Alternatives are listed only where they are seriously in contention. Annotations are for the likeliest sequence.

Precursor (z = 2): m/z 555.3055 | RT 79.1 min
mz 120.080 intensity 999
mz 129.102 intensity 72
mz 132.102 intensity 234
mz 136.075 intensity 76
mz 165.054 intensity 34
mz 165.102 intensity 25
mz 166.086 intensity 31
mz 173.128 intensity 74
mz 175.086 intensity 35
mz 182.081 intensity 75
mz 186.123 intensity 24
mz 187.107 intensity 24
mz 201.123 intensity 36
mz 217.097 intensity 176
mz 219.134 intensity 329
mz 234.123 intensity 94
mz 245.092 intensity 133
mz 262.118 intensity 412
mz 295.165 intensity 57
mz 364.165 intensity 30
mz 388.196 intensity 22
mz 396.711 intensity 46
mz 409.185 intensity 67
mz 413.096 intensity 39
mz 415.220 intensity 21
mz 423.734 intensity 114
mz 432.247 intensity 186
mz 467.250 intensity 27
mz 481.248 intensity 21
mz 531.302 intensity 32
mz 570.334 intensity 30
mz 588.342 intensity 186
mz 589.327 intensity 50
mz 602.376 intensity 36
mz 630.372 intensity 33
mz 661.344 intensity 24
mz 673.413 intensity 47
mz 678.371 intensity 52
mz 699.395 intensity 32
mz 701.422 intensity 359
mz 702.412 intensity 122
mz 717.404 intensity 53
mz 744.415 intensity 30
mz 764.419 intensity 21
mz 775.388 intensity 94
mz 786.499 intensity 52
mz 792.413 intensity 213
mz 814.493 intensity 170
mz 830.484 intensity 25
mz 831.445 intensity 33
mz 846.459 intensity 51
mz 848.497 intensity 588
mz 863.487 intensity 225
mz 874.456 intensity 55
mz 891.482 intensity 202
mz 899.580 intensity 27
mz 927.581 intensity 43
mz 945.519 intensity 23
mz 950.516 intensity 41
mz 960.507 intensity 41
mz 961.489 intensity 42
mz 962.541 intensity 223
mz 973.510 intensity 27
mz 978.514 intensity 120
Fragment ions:
| m/z | ion |
|---|---|
| 120.080 | imm F |
| 132.102 | y1 |
| 187.107 | internal VS |
| 201.123 | y2-H2O |
| 219.134 | y2 |
| 234.123 | a2 |
| 245.092 | b2-NH3 |
| 262.118 | b2 |
| 388.196 | b6-NH3²⁺ |
| 396.711 | b6²⁺ |
| 409.185 | b3 |
| 415.220 | y4-NH3 |
| 432.247 | y4 |
| 481.248 | b8-NH3²⁺ |
| 531.302 | internal NFLR |
| 570.334 | y5-H2O |
| 588.342 | y5 |
| 661.344 | b5-NH3 |
| 678.371 | b5 |
| 764.419 | a6 |
| 775.388 | b6-NH3 |
| 792.413 | b6 |
| 830.484 | y7-H2O |
| 848.497 | y7 |
| 863.487 | a7 |
| 874.456 | b7-NH3 |
| 891.482 | b7 |
| 945.519 | y8-NH3 |
| 950.516 | a8 |
| 960.507 | b8-H2O |
| 961.489 | b8-NH3 |
| 962.541 | y8 |
| 978.514 | b8 |
Shortlist:
- FNFLRNVSL (confidence 90%)
Modifications: none
Chemical formula: C52H80N14O13
Error: -5.8 ppm
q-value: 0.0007
Measured neutral mass: 1108.596 Da
Order not shown by the fragments: none

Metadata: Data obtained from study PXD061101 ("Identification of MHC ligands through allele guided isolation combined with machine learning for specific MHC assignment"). The biological material was derived from Homo sapiens. Sample details: strain: LP-1; material: cell line MHC class I immunopeptides; extract: 50% acetonitrile C18 elution. The analysis was done without digesting the sample with a protease. These are HCD spectra acquired on Q Exactive.